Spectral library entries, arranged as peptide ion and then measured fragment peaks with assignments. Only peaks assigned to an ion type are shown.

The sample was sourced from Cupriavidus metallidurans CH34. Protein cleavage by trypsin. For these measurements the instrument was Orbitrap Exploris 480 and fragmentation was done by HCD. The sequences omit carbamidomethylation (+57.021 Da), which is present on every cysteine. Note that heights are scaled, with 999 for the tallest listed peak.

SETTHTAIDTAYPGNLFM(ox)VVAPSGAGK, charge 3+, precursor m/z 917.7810
269.125 430 int PGN
382.209 208 int PGNL
516.277 999 y6
587.314 530 y7
657.286 111 b6
686.384 324 y8
728.321 229 b7
730.881 157 y15^2+
785.451 211 y9
836.901 98 b16^2+
841.408 333 b8
868.484 97 y10-64
932.485 190 y10
956.433 151 b9
1015.557 222 y11-64
1039.476 104 b10-18
1057.480 168 b10
1079.562 202 y11
1110.509 294 b11-18
1128.516 400 b11
1291.590 486 b12
1396.765 116 y15-64
Conf.: 0.99

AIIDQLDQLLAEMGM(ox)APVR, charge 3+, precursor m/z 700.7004
157.134 999 a2
175.119 466 y1
185.128 657 b2
244.092 462 int DQ
357.178 599 int IDQ
371.239 268 y3
413.238 240 b4
442.278 316 y4
646.332 737 y6
777.370 571 y7
897.461 518 b8
906.400 396 y8
913.457 872 y9-64
977.466 523 y9
Conf.: 0.99

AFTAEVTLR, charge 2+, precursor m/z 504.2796
120.081 999 imm(F)
145.097 96 int TA-28
158.092 37 y1-17
173.092 70 int TA
175.119 243 y1
191.118 584 a2
219.113 187 b2
288.202 34 y2
302.148 78 b3-18
320.160 44 b3
389.251 100 y3
459.755 40 y8-18^2+
488.319 205 y4
617.361 251 y5
688.398 317 y6
789.444 538 y7
Conf.: 0.99

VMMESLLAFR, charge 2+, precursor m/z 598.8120
158.093 35 y1-17
175.119 233 y1
201.123 51 int SL
203.121 893 a2
231.116 395 b2
233.096 101 int ME-28
235.092 90 int MM-28
261.090 96 int ME
263.087 49 int MM
305.159 49 y2-17
322.188 59 y2
330.112 35 int MES-18
348.121 56 int MES
376.197 47 y3-17
393.224 160 y3
506.308 199 y4
619.394 135 y5
706.424 538 y6
817.457 71 y7-18
835.467 587 y7
948.493 34 y8-18
966.506 999 y8
1097.547 210 y9
Conf.: 0.99

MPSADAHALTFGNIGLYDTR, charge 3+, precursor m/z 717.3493
175.119 143 y1
201.105 98 a2
209.103 66 int AH
276.166 999 y2
355.650 152 b7^2+
371.157 66 int PSAD
391.166 150 b8^2+
489.228 97 b10-18^2+
554.255 177 y4
579.251 123 int PSADAH
667.339 143 y5
710.288 80 b7
724.362 883 y6
781.325 95 b8
837.445 187 y7
951.485 118 y8
1008.508 303 y9
1155.578 210 y10
1256.624 227 y11
1369.714 117 y12
1440.744 126 y13
Conf.: 0.99